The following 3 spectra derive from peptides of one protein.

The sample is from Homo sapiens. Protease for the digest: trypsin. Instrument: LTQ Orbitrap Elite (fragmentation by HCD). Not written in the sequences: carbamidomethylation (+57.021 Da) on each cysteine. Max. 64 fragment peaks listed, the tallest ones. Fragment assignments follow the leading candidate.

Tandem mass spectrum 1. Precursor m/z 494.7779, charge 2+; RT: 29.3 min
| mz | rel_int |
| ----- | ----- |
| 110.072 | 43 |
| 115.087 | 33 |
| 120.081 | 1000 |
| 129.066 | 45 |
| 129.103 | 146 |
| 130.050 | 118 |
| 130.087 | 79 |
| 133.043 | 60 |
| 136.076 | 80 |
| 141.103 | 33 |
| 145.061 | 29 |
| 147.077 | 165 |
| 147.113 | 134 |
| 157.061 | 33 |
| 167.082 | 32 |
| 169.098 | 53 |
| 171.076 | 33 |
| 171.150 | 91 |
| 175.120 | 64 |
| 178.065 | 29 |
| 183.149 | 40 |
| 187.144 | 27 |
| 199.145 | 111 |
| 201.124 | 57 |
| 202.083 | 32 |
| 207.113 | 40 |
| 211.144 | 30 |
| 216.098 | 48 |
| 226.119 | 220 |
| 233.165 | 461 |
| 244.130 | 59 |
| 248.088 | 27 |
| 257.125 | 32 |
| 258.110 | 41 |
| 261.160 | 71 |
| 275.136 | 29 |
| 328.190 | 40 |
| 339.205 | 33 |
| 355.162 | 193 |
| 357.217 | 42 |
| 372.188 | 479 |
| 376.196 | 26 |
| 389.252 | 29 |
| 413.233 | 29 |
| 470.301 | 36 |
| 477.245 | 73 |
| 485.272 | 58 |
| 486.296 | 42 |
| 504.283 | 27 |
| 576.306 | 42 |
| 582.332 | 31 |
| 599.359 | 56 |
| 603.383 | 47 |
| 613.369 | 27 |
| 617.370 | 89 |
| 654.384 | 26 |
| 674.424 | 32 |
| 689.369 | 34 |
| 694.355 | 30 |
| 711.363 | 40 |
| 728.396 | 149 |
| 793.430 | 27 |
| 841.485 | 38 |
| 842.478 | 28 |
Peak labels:
y(1) +Q: 147.077
y(2) +Q: 275.136
y(3) +P: 372.188
y(4) +L: 485.272
y(5) +K: 613.369
y(6) +D: 728.396
y(7) +L: 841.485
b(2) +FL: 261.160
b(4) +DK: 504.283
b(5) +L: 617.370
b(7) +PQ: 842.478
y(1)-H2O: 129.066
y(1)-NH3: 130.050
y(2)-H2O: 257.125
y(2)-NH3: 258.110
y(3)-NH3: 355.162
y(6)-NH3: 711.363
b(4)-NH3++: 244.130
b(5)-H2O: 599.359
b(7)-NH3++: 413.233
a(2): 233.165
int. LP-CO: 183.149
int. LP: 211.144
int. PQ: 226.119
int. LPQ: 339.205
int. LDK: 357.217
int. LDKL: 470.301
immonium F: 120.081
Putative peptide: FLDKLPQQ
Chance of being right: 0.99
Runners-up: none in contention

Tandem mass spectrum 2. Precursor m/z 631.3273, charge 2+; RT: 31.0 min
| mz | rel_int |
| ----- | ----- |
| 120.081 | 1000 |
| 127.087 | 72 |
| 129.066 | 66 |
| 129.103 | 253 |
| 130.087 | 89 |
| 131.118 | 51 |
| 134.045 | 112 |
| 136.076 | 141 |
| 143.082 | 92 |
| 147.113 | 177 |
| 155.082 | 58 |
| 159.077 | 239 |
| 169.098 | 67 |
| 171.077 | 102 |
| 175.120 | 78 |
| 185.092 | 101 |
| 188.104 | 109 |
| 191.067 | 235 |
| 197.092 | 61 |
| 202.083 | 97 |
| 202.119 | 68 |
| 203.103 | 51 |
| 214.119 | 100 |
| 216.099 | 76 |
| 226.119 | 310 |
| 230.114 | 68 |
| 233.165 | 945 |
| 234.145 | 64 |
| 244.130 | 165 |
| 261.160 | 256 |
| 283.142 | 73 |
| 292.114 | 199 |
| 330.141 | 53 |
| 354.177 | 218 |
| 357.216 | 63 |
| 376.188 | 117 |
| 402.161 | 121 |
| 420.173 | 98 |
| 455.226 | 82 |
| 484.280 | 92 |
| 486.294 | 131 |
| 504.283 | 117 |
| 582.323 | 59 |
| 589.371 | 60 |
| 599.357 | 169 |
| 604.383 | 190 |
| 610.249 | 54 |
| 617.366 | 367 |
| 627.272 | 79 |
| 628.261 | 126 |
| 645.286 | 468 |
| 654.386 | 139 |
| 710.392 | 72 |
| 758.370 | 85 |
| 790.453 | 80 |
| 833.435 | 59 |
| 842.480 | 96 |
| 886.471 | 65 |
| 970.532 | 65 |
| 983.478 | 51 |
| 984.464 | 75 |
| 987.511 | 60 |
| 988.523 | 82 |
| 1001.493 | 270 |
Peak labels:
y(1) +D: 134.045
y(2) +G: 191.067
y(3) +T: 292.114
y(4) +Q: 420.173
y(6) +PQ: 645.286
y(7) +L: 758.370
y(8) +K: 886.471
y(9) +D: 1001.493
b(2) +FL: 261.160
b(3) +D: 376.188
b(4) +K: 504.283
b(5) +L: 617.366
b(7) +PQ: 842.480
b(8) +Q: 970.532
y(4)-H2O: 402.161
y(6)-H2O: 627.272
y(6)-NH3: 628.261
y(9)-H2O: 983.478
y(9)-NH3: 984.464
b(5)-H2O: 599.357
a(2): 233.165
a(5): 589.371
int. TG: 159.077
int. QT-CO: 202.119
int. PQ: 226.119
int. QT: 230.114
int. DK: 244.130
int. PQQ: 354.177
int. LDK: 357.216
int. PQQT: 455.226
immonium F: 120.081
Putative peptide: FLDKLPQQTGD
Chance of being right: 0.99
Runners-up: none in contention

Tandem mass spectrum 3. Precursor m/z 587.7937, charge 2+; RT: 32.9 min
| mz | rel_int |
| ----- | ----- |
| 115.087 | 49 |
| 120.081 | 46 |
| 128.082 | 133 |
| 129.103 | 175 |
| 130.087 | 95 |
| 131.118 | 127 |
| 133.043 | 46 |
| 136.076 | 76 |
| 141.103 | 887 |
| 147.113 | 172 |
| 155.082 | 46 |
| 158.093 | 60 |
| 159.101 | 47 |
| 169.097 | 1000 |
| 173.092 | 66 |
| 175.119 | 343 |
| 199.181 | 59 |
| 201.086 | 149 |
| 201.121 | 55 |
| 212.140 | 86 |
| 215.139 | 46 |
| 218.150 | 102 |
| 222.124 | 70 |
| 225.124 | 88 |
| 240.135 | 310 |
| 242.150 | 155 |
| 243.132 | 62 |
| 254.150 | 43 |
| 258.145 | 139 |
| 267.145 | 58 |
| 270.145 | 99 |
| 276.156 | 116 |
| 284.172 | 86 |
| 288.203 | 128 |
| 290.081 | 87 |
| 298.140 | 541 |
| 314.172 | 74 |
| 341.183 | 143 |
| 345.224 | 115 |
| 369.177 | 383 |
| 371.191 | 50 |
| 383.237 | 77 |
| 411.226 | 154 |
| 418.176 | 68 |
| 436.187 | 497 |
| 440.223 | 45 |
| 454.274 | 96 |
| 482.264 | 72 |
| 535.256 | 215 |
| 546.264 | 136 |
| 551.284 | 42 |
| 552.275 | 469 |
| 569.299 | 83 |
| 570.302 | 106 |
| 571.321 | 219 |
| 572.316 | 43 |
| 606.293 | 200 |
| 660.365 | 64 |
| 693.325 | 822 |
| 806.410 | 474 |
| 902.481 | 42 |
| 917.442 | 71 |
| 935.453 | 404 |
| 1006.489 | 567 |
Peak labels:
y(1) +K: 147.113
y(2) +E: 276.156
y(3) +C: 436.187
y(4) +V: 535.256
y(5) +A: 606.293
y(6) +S: 693.325
y(7) +I: 806.410
y(8) +E: 935.453
y(9) +A: 1006.489
y(10)++ +P: 552.275
b(2) +AP: 169.097
b(3) +A: 240.135
b(4) +E: 369.177
b(5) +I: 482.264
b(6) +S: 569.299
y(1)-H2O: 129.103
y(1)-NH3: 130.087
y(2)-H2O: 258.145
y(3)-H2O: 418.176
y(8)-H2O: 917.442
b(3)-H2O: 222.124
b(6)-H2O: 551.284
a(2): 141.103
a(3): 212.140
a(4): 341.183
int. AE-CO: 173.092
int. AE: 201.086
int. CE: 290.081
int. PAE: 298.140
int. AEI: 314.172
int. PAEI: 411.226
immonium C(cam): 133.043
Putative peptide: APAEISAVCEK
Chance of being right: 0.99
Runners-up: none in contention

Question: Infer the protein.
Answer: Stimulator of interferon genes protein (STING1, Q86WV6).

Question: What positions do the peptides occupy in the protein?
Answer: APAEISAVCEK (140-150), FLDKLPQQ (221-228), FLDKLPQQTGD (221-231).

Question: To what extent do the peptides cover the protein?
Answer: 22 of its 379 residues (6%).